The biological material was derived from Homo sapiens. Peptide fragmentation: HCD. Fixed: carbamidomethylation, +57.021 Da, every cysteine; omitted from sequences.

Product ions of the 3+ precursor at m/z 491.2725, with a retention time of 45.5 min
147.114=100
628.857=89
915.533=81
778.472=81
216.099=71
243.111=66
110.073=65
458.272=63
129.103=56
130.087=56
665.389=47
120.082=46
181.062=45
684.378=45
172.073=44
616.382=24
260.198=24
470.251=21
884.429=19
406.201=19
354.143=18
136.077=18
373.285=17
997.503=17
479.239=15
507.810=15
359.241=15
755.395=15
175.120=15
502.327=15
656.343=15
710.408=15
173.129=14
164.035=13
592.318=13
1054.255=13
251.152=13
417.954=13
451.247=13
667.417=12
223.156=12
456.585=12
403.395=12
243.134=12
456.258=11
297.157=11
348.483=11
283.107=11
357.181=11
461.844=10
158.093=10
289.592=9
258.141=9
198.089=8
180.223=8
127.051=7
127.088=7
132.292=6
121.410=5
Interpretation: SQGNAVHLYELLK (0.99)
Modifications: none; Formula: C66H106N18O20; Calculated monoisotopic mass: 1470.7831 Da; Precursor mass error: +8.5 ppm; Intensity explained: 66%; Order taken from the database: S1-Q2, G3-A5
Ions assigned:
110.073  imm. H
129.103  y1-H2O
130.087  y1-NH3
136.077  imm. Y
147.114  y1
172.073  internal GN
198.089  b2-H2O
216.099  b2
223.156  internal HL-CO
243.111  internal GNA
243.134  internal EL
251.152  internal HL
260.198  y2
373.285  y3
406.201  internal LYE
458.272  y7^2
502.327  y4
507.810  y8^2
628.857  y11^2
665.389  y5
684.378  y12-NH3^2
778.472  y6
915.533  y7